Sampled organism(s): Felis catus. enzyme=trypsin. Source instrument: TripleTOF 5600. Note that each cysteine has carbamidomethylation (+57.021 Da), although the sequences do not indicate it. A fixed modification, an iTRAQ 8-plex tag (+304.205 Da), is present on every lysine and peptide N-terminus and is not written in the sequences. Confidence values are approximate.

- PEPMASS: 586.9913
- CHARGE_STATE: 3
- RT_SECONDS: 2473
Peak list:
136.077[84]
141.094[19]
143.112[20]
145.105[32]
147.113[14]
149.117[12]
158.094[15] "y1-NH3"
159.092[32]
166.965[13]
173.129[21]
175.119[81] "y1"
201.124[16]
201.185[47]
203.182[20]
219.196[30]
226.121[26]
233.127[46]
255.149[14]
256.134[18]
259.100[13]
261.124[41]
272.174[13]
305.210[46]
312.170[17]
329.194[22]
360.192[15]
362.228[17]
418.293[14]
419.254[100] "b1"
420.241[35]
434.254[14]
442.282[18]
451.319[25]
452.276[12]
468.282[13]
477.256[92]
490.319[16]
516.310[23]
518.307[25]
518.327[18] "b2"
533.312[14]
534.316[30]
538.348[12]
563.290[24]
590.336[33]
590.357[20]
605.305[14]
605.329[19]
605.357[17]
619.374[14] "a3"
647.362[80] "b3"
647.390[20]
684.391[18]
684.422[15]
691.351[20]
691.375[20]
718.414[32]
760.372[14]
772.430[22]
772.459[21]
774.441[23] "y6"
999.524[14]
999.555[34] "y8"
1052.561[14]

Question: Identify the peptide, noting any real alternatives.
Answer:
* NVEIPQLNQLMR (0.90)

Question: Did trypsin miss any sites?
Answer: The peptide contains none.

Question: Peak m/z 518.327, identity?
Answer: mz=518.327; ion=b2; description=the first 2 residues (NV), charge 1+

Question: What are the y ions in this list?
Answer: y1, y6 and y8.

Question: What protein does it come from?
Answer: MMS19 nucleotide excision repair protein (MMS19, A0ABI7Y4T0), residues 728 to 739.